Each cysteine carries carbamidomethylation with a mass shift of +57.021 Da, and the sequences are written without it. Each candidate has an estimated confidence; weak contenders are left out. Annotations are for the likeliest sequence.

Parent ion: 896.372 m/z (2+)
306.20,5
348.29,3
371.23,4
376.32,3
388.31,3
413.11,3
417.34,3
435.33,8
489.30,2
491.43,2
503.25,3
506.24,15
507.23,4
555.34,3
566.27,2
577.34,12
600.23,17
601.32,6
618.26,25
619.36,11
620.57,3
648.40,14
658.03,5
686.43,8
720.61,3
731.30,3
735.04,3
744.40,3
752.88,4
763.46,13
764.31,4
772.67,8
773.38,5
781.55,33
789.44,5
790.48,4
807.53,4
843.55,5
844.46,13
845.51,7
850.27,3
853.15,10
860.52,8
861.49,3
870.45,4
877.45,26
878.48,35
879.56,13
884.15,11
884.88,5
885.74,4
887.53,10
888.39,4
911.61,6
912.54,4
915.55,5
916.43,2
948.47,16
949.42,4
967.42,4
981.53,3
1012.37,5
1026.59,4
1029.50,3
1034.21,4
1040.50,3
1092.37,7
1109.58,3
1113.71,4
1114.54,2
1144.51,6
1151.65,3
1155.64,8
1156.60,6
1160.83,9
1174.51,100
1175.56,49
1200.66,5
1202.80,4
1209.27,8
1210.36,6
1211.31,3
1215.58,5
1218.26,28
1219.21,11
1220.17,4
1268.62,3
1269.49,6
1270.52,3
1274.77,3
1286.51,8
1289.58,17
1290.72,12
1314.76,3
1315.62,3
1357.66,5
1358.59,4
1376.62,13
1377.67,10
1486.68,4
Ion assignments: 306.20 = y2 +MR, 435.33 = y3 +E, 506.24 = y4 +A, 577.34 = y5 +A, 648.40 = y6 +A, 763.46 = y7 +D, 877.45 = y8 +N, 948.47 = y9 +A, 1174.51 = y11 +PE, 1289.58 = y12 +D, 1376.62 = y13 +S, 752.88 = y14 2+ +Q, 781.55 = y15 2+ +G, 503.25 = b5, 618.26 = b6 +D, 844.46 = b8 +PE, 915.55 = b9 +A, 1029.50 = b10 +N, 1144.51 = b11 +D, 1215.58 = b12 +A, 1286.51 = b13 +A, 1357.66 = b14 +A, 489.30 = y4-NH3, 600.23 = b6-H2O, 1012.37 = b10-NH3, 1268.62 = b13-H2O, 1269.49 = b13-NH3, 388.31 = a4, 887.53 = parent-H2O 2+, 507.23 = y4 isotope, 619.36 = b6 isotope, 764.31 = y7 isotope, 845.51 = b8 isotope, 916.43 = b9 isotope, 949.42 = y9 isotope, 1175.56 = y11 isotope, 1270.52 = b13-NH3 isotope, 1290.72 = y12 isotope, 1377.67 = y13 isotope
Peptide: TEGQSDPEANDAAAEMR (confidence 99%)
PTMs: none
Chemical formula: C69H110N22O32S
Theoretical neutral mass: 1790.7377 Da
Neutral mass: 1790.729 Da

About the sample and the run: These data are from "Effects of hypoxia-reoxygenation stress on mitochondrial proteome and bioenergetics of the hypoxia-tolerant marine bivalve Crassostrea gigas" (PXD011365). The sample material stems from Magallana gigas. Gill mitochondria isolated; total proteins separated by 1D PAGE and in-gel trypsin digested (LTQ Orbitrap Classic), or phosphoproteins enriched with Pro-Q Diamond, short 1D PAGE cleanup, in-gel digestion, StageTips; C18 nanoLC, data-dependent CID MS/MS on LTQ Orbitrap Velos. Experimental condition: material: gill mitochondria; extract: phosphoprotein-enriched mitochondrial proteins. Proteins were digested with trypsin. Fragment tolerance: 0.5 m/z.